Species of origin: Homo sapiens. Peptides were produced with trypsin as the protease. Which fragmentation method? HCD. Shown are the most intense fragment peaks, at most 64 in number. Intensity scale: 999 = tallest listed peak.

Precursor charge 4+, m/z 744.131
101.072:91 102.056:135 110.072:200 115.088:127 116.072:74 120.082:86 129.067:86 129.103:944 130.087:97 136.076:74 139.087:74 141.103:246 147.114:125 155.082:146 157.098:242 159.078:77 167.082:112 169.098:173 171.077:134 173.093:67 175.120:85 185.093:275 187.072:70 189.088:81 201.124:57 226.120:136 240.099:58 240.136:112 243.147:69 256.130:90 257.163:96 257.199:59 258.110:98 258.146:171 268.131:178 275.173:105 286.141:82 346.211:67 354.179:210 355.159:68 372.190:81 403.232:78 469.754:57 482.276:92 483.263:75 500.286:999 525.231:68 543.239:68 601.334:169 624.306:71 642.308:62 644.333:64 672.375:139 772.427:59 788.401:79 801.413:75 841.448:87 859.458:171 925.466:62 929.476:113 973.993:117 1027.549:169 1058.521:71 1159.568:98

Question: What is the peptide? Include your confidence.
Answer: KKEVDATSPAPSTSSTVKTEGAEATPGAQK
Chance of being right: 99%
Competing matches: n/a

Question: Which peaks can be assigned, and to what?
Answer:
imm(Q) 101.072
imm(E) 102.056
int. GA 129.067
b2++ 129.103
y1-NH3 130.087
int. PA-CO 141.103
y1 147.114
int. PG 155.082
int. SP-CO 157.098
int. DA-CO 159.078
int. SP-H2O 167.082
int. PA 169.098
int. TS-H2O 171.077
int. AT 173.093
int. SP 185.093
int. DA 187.072
int. TS 189.088
int. TV 201.124
int. PGA 226.120
int. EGA-H2O 240.099
int. SPA 256.130
y2-H2O 257.163
b2 257.199
int. EGA 258.110
b7+++ 258.146
y2 275.173
int. VDA 286.141
y3 346.211
int. PGAQ 354.179
y4 403.232
b9-H2O++ 469.754
y5-NH3 483.263
y5 500.286
y6 601.334
y13++ 644.333
y7 672.375
b7 772.427
y8 801.413
b8-H2O 841.448
b8 859.458
y19++ 925.466
y10 929.476
y20++ 973.993
b10 1027.549
y11 1058.521
y12 1159.568

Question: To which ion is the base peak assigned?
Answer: Peak at m/z 500.286, assigned y5: the last 5 residues (PGAQK), charge 1+.

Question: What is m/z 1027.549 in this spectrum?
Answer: It is b10 at m/z 1027.549: the first 10 residues (KKEVDATSPA), charge 1+.